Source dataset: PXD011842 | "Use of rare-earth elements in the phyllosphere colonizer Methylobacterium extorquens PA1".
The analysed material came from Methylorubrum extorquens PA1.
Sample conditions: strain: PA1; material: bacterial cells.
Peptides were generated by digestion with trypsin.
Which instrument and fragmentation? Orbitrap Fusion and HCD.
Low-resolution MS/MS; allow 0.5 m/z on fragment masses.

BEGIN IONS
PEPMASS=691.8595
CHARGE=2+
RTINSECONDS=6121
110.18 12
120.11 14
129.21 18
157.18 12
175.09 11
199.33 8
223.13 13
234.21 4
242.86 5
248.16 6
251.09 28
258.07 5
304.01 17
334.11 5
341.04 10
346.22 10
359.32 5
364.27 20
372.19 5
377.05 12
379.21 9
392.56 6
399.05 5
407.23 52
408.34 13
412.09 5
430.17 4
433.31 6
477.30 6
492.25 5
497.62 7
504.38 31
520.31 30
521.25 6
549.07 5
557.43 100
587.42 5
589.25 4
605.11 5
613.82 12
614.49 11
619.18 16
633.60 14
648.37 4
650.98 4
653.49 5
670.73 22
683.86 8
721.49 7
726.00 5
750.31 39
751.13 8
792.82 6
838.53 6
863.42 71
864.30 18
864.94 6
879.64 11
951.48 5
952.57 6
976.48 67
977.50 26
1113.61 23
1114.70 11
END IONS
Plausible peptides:
1. [+43.0058]-IIHLLMDAEER (strong, 85%)
Modified residues: carbamylation on the N-terminus | Formula: C59H99N17O19S | Mass error: +1.5 ppm | Share of listed intensity explained: 68% | Source protein: Formylmethanofuran dehydrogenase subunit A (Mext_1826, A0ABF7PFH0) | Precursor neutral mass: 1381.704 Da | Order not fixed by the main ion series: none
Matched peaks:
y9++	557.43
y7	863.42
y8	976.48
b3	407.23
y6	750.31
y4	504.38
b4	520.31
y8 M+1	977.50
y9	1113.61
y7 M+1	864.30
a1	129.21
y2	304.01
y5	619.18
b5	633.60
b3 M+1	408.34
imm. H	110.18
y10++	613.82
b1	157.18
y1	175.09
b7	879.64
y9 M+1	1114.70
a3	379.21
y6 M+1	751.13
y3	433.31
b4 M+1	521.25
a4	492.25